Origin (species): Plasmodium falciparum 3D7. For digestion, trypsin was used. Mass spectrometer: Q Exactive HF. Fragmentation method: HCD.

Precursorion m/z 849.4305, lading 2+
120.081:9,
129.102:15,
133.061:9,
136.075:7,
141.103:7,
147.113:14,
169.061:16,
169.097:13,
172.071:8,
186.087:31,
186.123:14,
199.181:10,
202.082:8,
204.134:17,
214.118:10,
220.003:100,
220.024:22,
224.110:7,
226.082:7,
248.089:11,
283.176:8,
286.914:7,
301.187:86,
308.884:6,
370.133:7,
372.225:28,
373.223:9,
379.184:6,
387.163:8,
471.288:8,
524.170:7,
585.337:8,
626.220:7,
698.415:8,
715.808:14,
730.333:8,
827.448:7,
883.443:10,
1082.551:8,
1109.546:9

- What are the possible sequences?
  GQNSGDVNVEINVAPGK (prob. 0.99)

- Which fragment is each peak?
  301.187 y3
186.087 b2
372.225 y4
204.134 y2
169.061 b2-NH3
129.102 y1-H2O
186.123 y2-H2O
147.113 y1
283.176 y3-H2O
585.337 y6
698.415 y7
471.288 y5
387.163 b4
370.133 b4-NH3

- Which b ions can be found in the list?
  b2 and b4.